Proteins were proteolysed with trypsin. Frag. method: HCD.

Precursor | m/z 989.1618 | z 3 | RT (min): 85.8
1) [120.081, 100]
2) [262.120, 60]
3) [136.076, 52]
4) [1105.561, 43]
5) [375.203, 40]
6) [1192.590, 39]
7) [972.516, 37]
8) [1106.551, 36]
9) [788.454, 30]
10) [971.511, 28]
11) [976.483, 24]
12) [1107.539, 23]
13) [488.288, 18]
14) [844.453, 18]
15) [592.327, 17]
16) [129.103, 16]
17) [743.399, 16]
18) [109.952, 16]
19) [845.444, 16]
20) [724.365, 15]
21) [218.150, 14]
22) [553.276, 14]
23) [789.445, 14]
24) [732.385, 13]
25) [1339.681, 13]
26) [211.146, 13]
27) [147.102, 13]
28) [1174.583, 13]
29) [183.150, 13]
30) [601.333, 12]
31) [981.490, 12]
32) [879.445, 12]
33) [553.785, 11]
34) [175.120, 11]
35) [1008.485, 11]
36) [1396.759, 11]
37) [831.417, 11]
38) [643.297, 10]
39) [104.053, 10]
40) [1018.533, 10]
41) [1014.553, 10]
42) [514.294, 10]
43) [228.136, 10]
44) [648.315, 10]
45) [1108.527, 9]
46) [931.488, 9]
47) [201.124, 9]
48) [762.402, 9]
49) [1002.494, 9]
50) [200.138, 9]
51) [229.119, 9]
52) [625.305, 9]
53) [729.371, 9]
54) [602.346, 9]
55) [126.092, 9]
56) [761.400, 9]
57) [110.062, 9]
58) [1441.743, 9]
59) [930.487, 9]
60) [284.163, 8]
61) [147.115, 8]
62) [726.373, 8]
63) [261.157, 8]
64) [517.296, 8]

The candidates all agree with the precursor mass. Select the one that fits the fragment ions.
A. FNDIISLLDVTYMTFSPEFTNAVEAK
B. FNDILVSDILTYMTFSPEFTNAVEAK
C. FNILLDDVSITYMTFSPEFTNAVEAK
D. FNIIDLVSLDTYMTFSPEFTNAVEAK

Best fit: C

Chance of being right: 99%
Marked peaks: 104.053 immonium M; 120.081 immonium F; 129.103 y1-H2O; 136.076 immonium Y; 147.115 y1; 200.138 y2-H2O; 201.124 y2-NH3; 218.150 y2; 229.119 int. LD; 262.120 b2; 375.203 b3; 488.288 b4; 517.296 y5; 553.276 y10^2+; 732.385 y7; 831.417 b7; 879.445 y8; 930.487 b8; 931.488 b8 isotope; 1008.485 y9; 1105.561 y10; 1174.583 y11-H2O; 1192.590 y11